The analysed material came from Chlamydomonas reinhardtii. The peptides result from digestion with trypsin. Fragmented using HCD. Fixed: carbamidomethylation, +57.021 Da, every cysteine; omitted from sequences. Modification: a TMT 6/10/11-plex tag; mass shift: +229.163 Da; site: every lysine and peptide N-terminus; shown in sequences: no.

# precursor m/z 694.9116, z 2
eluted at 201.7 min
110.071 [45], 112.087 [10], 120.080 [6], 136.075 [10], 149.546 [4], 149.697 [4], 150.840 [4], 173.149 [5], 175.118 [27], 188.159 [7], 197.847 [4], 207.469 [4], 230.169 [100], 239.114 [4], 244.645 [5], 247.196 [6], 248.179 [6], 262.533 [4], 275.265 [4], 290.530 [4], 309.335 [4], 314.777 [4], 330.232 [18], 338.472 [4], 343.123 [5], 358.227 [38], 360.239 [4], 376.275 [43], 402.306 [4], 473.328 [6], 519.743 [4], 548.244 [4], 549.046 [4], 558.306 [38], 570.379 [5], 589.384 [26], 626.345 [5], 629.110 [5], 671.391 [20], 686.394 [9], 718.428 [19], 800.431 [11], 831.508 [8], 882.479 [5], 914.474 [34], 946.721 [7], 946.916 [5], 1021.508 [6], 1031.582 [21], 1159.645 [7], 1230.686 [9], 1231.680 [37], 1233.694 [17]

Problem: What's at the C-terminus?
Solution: K, lysine.

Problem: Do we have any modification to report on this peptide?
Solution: No.

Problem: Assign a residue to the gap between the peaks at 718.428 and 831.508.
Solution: The gap amounts to 113.080; the matching residue is leucine or isoleucine (L/I) at residue mass 113.084.

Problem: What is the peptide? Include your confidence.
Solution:
* QAELENVK (prob. 0.99)

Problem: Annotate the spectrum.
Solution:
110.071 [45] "unknown", 112.087 [10] "unknown", 120.080 [6] "unknown", 136.075 [10] "unknown", 149.546 [4] "unknown", 149.697 [4] "unknown", 150.840 [4] "unknown", 173.149 [5] "unknown", 175.118 [27] "unknown", 188.159 [7] "unknown", 197.847 [4] "unknown", 207.469 [4] "unknown", 230.169 [100] "intact tag", 239.114 [4] "unknown", 244.645 [5] "unknown", 247.196 [6] "unknown", 248.179 [6] "unknown", 262.533 [4] "unknown", 275.265 [4] "unknown", 290.530 [4] "unknown", 309.335 [4] "unknown", 314.777 [4] "unknown", 330.232 [18] "a1", 338.472 [4] "unknown", 343.123 [5] "unknown", 358.227 [38] "b1", 360.239 [4] "unknown", 376.275 [43] "y1", 402.306 [4] "unknown", 473.328 [6] "unknown", 519.743 [4] "unknown", 548.244 [4] "unknown", 549.046 [4] "unknown", 558.306 [38] "b3", 570.379 [5] "unknown", 589.384 [26] "y3", 626.345 [5] "unknown", 629.110 [5] "unknown", 671.391 [20] "b4", 686.394 [9] "precursor-NH3 2+", 718.428 [19] "y4", 800.431 [11] "b5", 831.508 [8] "y5", 882.479 [5] "unknown", 914.474 [34] "b6", 946.721 [7] "unknown", 946.916 [5] "unknown", 1021.508 [6] "unknown", 1031.582 [21] "y7", 1159.645 [7] "unknown", 1230.686 [9] "unknown", 1231.680 [37] "unknown", 1233.694 [17] "unknown"

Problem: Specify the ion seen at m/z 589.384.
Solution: The signal at m/z 589.384 is annotated y3: the last 3 residues (NVK), charge 1+.

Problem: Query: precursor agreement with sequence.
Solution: We calculate m/z 694.9111, so the error is +0.7 ppm.

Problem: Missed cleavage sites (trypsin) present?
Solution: None were missed.